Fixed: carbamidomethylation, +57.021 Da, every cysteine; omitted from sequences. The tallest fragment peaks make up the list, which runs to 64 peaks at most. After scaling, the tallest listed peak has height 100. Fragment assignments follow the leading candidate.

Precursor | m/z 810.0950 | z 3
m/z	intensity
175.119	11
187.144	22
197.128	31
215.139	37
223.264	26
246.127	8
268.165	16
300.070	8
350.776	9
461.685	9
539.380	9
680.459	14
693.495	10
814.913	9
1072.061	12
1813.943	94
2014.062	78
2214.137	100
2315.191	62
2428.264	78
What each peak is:
| m/z | ion |
|---|---|
| 175.119 | y1+ +R |
| 814.913 | y13++ |
| 1813.943 | y15+ +GK |
| 2014.062 | y17+ +SL |
| 1072.061 | y18++ +E |
| 2214.137 | y19+ +A |
| 2315.191 | y20+ +T |
| 215.139 | b2+ +IT |
| 197.128 | b2-H2O+ |
| 268.165 | b3-H2O+ |
| 187.144 | a2+ |
| 2428.264 | precursor+ |
Peptide call: ITAESLGKTFEELDRLVTSYR
ID confidence: good
Modifications: none | Monoisotopic mass: 2427.2646 Da | Protein's organism: Nitrososphaera viennensis | Measured neutral mass: 2427.263 Da | Order taken from the database: S5-L6, G7-K8, T9-Y20

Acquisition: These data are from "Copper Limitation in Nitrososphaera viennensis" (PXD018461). Organism(s): Nitrososphaera viennensis EN76. Sample conditions: strain: EN76; material: cells; treatment: copper limitation (TETA chelator); time: 13 days; extract: TRIzol protein extract. The protease used was trypsin. The spectra were recorded on Q Exactive Plus. Peaks come from MaxQuant's processed lists, in which most multiply charged fragments are given as 1+.